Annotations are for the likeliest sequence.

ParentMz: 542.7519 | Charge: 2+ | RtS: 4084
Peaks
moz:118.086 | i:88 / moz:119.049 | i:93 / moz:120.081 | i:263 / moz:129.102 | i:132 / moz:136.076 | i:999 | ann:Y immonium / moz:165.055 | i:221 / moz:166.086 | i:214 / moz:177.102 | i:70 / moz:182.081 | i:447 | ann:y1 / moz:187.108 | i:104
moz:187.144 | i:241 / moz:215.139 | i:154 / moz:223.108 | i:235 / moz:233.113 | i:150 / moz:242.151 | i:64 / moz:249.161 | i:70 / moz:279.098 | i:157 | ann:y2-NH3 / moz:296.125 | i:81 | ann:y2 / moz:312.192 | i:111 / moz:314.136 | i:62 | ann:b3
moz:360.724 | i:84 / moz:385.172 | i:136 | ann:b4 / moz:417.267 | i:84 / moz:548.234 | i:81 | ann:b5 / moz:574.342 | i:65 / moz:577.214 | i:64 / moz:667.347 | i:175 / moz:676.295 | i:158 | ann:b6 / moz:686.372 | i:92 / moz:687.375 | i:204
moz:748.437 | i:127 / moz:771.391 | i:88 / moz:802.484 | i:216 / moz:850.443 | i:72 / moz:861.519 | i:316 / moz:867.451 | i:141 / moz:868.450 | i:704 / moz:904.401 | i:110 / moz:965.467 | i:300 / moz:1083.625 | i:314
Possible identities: {"PTDAYQLNY": "confident, 99%"}
Mass error: +1.8 ppm; Bond coverage: 6 of 8; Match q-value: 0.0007; Taxon: Homo sapiens; Observed mass: 1083.489 Da

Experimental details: Source organism: Homo sapiens. Sample details: material: primary tumor tissue (colon); clinical group: colorectal adenocarcinoma; extract: HLA class I peptides (W6/32 immunoprecipitation). No enzymatic digestion preceded the measurement of these peptides. Acquisition instrument: Orbitrap Ascend.